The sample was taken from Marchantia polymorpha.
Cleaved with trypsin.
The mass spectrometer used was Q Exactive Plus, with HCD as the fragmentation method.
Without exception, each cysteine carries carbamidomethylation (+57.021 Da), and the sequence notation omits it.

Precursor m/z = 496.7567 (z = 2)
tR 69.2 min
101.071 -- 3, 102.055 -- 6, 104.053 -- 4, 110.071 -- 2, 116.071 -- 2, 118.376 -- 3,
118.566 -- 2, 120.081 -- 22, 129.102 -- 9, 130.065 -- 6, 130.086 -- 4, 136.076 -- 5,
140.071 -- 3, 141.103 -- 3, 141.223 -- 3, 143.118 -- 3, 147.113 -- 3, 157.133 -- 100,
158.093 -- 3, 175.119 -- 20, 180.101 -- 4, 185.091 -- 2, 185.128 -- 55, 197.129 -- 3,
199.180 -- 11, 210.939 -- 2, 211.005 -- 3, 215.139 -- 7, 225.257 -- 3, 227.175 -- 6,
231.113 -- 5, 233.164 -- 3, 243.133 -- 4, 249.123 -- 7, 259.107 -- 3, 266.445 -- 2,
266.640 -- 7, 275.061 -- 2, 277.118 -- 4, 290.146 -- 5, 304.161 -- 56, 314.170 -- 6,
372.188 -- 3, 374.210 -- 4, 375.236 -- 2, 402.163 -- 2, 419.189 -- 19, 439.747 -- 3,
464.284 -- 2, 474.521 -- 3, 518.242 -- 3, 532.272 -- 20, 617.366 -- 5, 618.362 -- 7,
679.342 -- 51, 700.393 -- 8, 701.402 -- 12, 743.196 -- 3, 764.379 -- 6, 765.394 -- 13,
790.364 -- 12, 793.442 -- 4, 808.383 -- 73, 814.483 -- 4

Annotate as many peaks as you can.
imm(E) 102.06 | imm(F) 120.08 | a2 157.13 | y1-NH3 158.09 | y1 175.12 | b2 185.13 | internal-LE-CO 215.14 | internal-LE 243.13 | internal-EF-CO 249.12 | internal-EF-H2O 259.11 | y4++ 266.64 | internal-EF 277.12 | y2 304.16 | b3 314.17 | y3-NH3 402.16 | y3 419.19 | y4 532.27 | y5 679.34 | y6 808.38

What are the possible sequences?
ALEFLDER
Conf.: 99%

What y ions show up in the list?
y1, y2, y3, y4, y5 and y6.